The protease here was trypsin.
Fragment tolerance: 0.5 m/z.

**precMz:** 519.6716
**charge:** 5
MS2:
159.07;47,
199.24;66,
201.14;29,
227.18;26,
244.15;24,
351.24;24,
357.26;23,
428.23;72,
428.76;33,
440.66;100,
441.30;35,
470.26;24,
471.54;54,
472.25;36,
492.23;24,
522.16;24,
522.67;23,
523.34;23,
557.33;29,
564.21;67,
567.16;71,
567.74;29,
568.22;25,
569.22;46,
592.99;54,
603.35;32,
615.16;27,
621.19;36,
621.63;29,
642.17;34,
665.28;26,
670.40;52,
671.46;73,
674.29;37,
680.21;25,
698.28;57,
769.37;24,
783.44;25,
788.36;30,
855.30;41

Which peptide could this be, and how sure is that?
IIDKISPEKLVEWTSPGHMEER (firm)

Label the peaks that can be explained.
y(7)++ 428.23, y(14)+++ 567.16, y(4) 564.21, a(2) 199.24, b(6) 670.40, imm. W 159.07, y(7) 855.30, y(10)++ 615.16, b(2) 227.18, y(11)++ 680.21, y(5)++ 351.24, b(4) 470.26, y(9)++ 522.16

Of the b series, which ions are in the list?
b2, b4 and b6.

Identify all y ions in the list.
y4, y5, y7, y9, y10, y11 and y14.

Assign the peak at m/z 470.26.
m/z 470.26 is due to b(4), that is, the first 4 residues (IIDK), charge 1+.

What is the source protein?
Serpin B13 (SERPINB13, Q9UIV8), residues 258 to 279.